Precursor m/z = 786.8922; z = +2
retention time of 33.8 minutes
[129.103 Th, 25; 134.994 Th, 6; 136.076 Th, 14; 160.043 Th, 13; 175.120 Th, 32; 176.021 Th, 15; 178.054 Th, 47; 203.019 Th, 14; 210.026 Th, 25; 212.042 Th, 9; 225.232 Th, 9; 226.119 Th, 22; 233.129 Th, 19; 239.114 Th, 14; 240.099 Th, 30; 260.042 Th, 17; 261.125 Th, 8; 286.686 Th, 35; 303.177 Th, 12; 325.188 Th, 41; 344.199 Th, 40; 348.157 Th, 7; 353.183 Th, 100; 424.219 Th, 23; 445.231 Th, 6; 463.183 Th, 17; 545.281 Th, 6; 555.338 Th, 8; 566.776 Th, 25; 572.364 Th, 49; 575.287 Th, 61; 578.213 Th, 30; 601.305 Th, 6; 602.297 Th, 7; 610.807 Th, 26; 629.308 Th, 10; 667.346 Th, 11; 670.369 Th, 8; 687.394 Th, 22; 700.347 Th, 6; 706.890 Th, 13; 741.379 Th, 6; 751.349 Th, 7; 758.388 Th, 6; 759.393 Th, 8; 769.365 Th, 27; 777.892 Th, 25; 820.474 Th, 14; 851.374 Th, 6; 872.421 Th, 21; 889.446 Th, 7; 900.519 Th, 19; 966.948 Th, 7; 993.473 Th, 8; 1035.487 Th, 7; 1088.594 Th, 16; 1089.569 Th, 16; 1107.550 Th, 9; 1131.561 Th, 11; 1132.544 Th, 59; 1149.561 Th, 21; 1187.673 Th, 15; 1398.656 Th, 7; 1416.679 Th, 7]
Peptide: [-17.0265]-QQLAPYSDDLRQR
Confidence: 99%
PTMs: cyclisation to pyroglutamate on the N-terminus
Matched intensity: 59%
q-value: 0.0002
Source protein: Apolipoprotein A-I (APOA1, P15497)
Taxon: Bos taurus
Residues the ladder does not order: Q1-Q2, P5-Y6, S7-D8, L10-R11
Peaks accounted for:
136.08 → imm Y
175.12 → y1+
233.13 → int(PY-CO)
240.10 → b2+
261.13 → int(PY)
303.18 → y2+
325.19 → a3+
348.16 → int(PYS)
353.18 → b3+
424.22 → b4+
445.23 → y7++
463.18 → int(PYSD)
555.34 → y4-NH3+
566.78 → y9-NH3++
572.36 → y4+
575.29 → y9++
578.21 → int(PYSDD)
602.30 → y10-NH3++
610.81 → y10++
667.35 → y11++
670.37 → y5-NH3+
687.39 → y5+
777.89 → precursor-H2O++
872.42 → y7-NH3+
889.45 → y7+
1035.49 → y8-NH3+
1131.56 → y9-H2O+
1132.54 → y9-NH3+
1149.56 → y9+
1398.66 → b12+

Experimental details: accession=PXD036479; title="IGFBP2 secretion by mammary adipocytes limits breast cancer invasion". Biological source: Homo sapiens. Sample details: material: conditioned medium; extract: GFP-trap immunoprecipitation after DTBP cross-linking. The protein sample was treated with trypsin for digestion. Precursors were fragmented using HCD; instrument: Q Exactive HF.